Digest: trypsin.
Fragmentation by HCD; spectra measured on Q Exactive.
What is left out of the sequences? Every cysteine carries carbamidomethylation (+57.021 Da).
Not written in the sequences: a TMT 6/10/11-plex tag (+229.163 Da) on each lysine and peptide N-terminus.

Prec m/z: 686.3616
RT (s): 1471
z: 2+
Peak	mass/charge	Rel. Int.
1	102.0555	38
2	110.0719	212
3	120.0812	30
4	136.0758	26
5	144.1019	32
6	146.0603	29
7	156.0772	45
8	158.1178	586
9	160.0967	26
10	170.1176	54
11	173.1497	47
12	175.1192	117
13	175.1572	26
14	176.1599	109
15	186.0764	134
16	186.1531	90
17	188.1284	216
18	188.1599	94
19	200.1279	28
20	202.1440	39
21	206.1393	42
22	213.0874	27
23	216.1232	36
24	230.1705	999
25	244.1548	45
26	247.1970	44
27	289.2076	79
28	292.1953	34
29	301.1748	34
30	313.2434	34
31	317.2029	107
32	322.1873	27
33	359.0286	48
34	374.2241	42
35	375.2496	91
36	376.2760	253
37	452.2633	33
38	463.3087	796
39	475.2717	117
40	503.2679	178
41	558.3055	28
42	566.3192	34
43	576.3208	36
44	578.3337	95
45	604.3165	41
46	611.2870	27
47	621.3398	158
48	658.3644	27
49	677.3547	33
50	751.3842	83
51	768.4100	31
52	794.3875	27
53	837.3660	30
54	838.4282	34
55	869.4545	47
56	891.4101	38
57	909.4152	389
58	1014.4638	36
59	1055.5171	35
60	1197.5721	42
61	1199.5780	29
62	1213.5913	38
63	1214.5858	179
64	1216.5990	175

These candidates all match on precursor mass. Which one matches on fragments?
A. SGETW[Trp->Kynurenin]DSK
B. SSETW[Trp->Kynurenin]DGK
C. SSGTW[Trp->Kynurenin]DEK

Option A.

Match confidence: 90%
Interpreted peaks:
ion	m/z
immonium E	102.0555
intact tag	230.1705
a1	289.2076
b1	317.2029
b2	374.2241
y1	376.2760
y2	463.3087
a3	475.2717
b3	503.2679
a4	576.3208
y3	578.3337
b4	604.3165
precursor-H2O++	677.3547
y4-NH3	751.3842
y4	768.4100
b5	794.3875
y5	869.4545
b6-H2O	891.4101
b6	909.4152
y7	1055.5171